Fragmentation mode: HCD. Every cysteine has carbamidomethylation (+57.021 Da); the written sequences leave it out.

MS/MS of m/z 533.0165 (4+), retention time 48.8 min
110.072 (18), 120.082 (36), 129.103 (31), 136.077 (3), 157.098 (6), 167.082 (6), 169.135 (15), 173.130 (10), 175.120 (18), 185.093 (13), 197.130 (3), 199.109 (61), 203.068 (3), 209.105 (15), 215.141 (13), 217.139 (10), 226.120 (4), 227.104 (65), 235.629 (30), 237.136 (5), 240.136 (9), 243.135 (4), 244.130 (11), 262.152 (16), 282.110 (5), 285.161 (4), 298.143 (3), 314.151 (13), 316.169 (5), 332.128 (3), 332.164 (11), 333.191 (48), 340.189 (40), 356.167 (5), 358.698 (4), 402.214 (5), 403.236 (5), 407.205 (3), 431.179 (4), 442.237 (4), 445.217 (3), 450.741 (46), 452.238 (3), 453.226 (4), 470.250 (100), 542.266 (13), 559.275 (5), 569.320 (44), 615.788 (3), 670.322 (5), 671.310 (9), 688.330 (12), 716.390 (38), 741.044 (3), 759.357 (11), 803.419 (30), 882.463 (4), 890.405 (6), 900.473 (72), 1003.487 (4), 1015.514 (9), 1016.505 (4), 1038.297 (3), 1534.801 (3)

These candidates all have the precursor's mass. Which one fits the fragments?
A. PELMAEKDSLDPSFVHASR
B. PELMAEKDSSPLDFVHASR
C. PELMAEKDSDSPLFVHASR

A, i.e. PELMAEKDSLDPSFVHASR.

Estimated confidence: high, 99%
Annotated peaks:
| m/z | ion |
|---|---|
| 470.250 | y4 |
| 900.473 | y8 |
| 227.104 | b2 |
| 199.109 | a2 |
| 333.191 | y3 |
| 450.741 | y8++ |
| 569.320 | y5 |
| 340.189 | b3 |
| 716.390 | y6 |
| 120.082 | immonium F |
| 235.629 | y4++ |
| 803.419 | y7 |
| 110.072 | immonium H |
| 175.120 | y1 |
| 262.152 | y2 |
| 209.105 | HA internal |
| 542.266 | b5 |
| 215.141 | EL-CO internal |
| 314.151 | PSF-H2O internal |
| 185.093 | PS internal |
| 244.130 | KD internal |
| 332.164 | PSF internal |
| 671.310 | b6 |
| 167.082 | PS-H2O internal |
| 157.098 | PS-CO internal |
| 402.214 | y7++ |
| 316.169 | LMA internal |
| 237.136 | VH internal |
| 882.463 | y8-H2O |
| 453.226 | y4-NH3 |
| 358.698 | y6++ |
| 243.135 | EL internal |
| 285.161 | y5++ |
| 1016.505 | y18++ |
| 431.179 | DSLD internal |
| 452.238 | y4-H2O |
| 445.217 | ELMA internal |
| 332.128 | MAE internal |
| 203.068 | DS internal |